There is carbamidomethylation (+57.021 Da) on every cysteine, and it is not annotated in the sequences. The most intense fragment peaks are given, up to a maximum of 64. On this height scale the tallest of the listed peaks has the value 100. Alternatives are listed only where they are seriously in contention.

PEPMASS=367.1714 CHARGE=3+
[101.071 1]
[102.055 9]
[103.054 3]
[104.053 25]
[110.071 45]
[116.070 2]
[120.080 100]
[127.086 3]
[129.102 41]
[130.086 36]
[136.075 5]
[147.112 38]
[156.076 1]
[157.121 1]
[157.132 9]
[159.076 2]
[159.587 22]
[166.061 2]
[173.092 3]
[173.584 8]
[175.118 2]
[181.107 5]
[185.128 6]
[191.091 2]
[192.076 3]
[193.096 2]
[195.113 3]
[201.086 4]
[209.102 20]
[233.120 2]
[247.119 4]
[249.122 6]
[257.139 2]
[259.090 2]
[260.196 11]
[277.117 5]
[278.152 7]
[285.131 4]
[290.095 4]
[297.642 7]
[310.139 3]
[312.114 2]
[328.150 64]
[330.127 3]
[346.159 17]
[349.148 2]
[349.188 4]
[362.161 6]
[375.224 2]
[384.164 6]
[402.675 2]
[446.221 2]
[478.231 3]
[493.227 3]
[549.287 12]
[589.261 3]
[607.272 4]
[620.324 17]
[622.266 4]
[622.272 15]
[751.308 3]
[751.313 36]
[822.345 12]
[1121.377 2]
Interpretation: HAHFEEAMK [99%]
PTMs: none | Formula: C48H70N14O14S | Precursor error: +0.6 ppm | Share of listed intensity explained: 78% | Bonds covered: 7 of 8 | Protein match: AAA family ATPase (DASC09_051780, A0AAV5QSQ0) | Residues: 756-764 | Precursor neutral mass: 1098.492 Da | Termini: one end was not made by the enzyme
Peaks accounted for: y1 at 147.11 | y2 at 278.15 | y3 at 349.19 | y4 at 478.23 | y5 at 607.27 | b2 at 209.10 | b3 at 346.16 | b3^2 at 173.58 | b4 at 493.23 | b4^2 at 247.12 | b5 at 622.27 | b6 at 751.31 | b7 at 822.35 | y1-H2O at 129.10 | y1-NH3 at 130.09 | y5-H2O at 589.26 | b2-H2O at 191.09 | b3-H2O at 328.15 | b7-H2O^2 at 402.68 | a2 at 181.11 | int(EA-CO) at 173.09 | int(EA) at 201.09 | int(FE-CO) at 249.12 | int(HF-CO) at 257.14 | int(EE) at 259.09 | int(FE) at 277.12 | int(HF) at 285.13 | int(EEA) at 330.13 | Imm-E at 102.06 | Imm-M at 104.05 | Imm-H at 110.07 | Imm-F at 120.08

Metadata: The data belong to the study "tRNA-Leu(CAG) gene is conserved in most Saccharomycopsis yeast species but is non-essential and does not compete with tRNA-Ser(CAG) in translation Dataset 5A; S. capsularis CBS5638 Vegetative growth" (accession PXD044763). The sample was sourced from Saccharomycopsis capsularis. The study asks whether the tRNA-Leu(CAG) gene retained in Saccharomycopsis yeasts takes part in translation of CUG codons, which are normally read as serine. This dataset holds proteomics of S. capsularis strain CBS5638 grown vegetatively, with peptide fractions and a whole cell lysate analysed to check whether CUG sites are translated as Ser or Leu. Conditions of this sample: strain: CBS5638; material: cells; time: 3 days (vegetative growth); medium: YPD agar. Proteins were cut into peptides with trypsin. Acquired on Q Exactive. Note that fragments of known charge are reported as if singly charged.